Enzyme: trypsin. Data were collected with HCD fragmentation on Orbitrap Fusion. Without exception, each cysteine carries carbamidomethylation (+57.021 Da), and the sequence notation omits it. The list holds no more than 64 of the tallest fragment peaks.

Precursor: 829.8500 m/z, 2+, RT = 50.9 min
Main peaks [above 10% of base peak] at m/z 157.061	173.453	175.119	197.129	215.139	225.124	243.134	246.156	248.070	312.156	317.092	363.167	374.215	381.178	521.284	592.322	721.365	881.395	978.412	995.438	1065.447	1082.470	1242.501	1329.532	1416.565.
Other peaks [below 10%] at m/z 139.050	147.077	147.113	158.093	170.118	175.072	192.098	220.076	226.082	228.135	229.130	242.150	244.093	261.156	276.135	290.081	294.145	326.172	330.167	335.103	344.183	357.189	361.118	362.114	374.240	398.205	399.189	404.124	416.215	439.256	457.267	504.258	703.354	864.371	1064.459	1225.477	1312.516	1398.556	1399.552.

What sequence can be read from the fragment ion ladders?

The precursor m/z of 829.8500 at charge 2+ translates to a neutral mass of 1657.685 Da.

y ions read from the C-terminal end; the starting point is water plus a proton (19.018):
y1 175.119: +156.101 = R
y2 246.156: +71.037 = A
y3 374.215: +128.059 = Q
y4 521.284: +147.069 = F
y5 592.322: +71.038 = A
y6 721.365: +129.043 = E
y7 881.395: +160.030 = C(+57.02)
y8 995.438: +114.043 = N
y9 1082.470: +87.032 = S
y10 1242.501: +160.031 = C(+57.02)
y11 1329.532: +87.031 = S
y12 1416.565: +87.033 = S
Last y -> MH+ (whole peptide): 242.13 = perhaps E + L/I, or K + N (order unknown)

b ladder (N-terminus first), start = proton (1.007):
b2 243.134: +242.127 = perhaps E + L/I, or K + N (order unknown)
b3 330.167: +87.033 = S

From these steps alone: <gap 242.127>SSCSNCEAFQAR.

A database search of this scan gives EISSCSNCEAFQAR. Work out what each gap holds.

242.127 Da is EI, whose residues add up to 242.127.
Total: 1657.682 Da calculated, 1657.685 Da from the precursor.

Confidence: 99%
What each peak is: 147.08 is internal SS-CO; 157.06 is internal SS-H2O; 158.09 is y1-NH3+; 175.07 is internal SS; 175.12 is y1+; 215.14 is a2+; 220.08 is internal SC-CO; 225.12 is b2-H2O+; 229.13 is y2-NH3+; 243.13 is b2+; 246.16 is y2+; 248.07 is internal SC; 276.14 is internal FQ; 290.08 is internal CE; 312.16 is b3-H2O+; 317.09 is internal SSC-H2O; 330.17 is b3+; 335.10 is internal SSC; 357.19 is y3-NH3+; 361.12 is internal CEA; 362.11 is internal CSN; 374.22 is y3+; 399.19 is b4-H2O+; 404.12 is internal NCE; 504.26 is y4-NH3+; 521.28 is y4+; 592.32 is y5+; 703.35 is y6-H2O+; 721.37 is y6+; 864.37 is y7-NH3+; 881.40 is y7+; 978.41 is y8-NH3+; 995.44 is y8+; 1064.46 is y9-H2O+; 1065.45 is y9-NH3+; 1082.47 is y9+; 1225.48 is y10-NH3+; 1242.50 is y10+; 1312.52 is y11-NH3+; 1329.53 is y11+; 1398.56 is y12-H2O+; 1399.55 is y12-H2O+ isotope; 1416.57 is y12+